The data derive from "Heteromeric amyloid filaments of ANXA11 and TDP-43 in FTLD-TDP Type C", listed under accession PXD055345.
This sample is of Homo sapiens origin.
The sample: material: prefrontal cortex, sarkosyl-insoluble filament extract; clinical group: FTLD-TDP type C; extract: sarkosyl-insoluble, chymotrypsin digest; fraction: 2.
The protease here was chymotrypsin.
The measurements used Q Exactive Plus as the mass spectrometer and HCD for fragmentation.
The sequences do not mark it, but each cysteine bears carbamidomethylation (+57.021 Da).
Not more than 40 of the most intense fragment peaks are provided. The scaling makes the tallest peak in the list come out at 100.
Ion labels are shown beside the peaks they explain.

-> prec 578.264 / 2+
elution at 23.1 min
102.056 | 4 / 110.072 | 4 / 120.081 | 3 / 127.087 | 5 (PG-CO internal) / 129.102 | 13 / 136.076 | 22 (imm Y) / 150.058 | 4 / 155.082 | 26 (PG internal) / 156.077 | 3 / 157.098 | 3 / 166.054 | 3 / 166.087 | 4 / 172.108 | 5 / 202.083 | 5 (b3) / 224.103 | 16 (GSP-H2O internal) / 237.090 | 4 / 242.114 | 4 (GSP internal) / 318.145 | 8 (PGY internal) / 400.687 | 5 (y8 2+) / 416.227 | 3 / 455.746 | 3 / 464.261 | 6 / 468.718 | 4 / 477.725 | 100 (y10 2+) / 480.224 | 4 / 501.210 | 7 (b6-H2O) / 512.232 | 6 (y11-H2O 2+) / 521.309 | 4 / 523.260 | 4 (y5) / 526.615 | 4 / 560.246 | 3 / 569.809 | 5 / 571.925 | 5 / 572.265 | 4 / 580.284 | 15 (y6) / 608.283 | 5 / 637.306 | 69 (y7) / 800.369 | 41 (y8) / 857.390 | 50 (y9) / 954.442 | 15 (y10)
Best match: GGSPGYGGGR(me)GGY
Chance of being right: 85%
Next best: anything else, 15%
Formula: C49H70N16O17; Backbone bonds with an ion: 6 of 12; Protein: Heterogeneous nuclear ribonucleoproteins A2/B1 (HNRNPA2B1, P22626); Protein positions: 257-269; Neutral mass: 1154.513 Da; Order not fixed by the main ion series: G1-S3, G9-Y13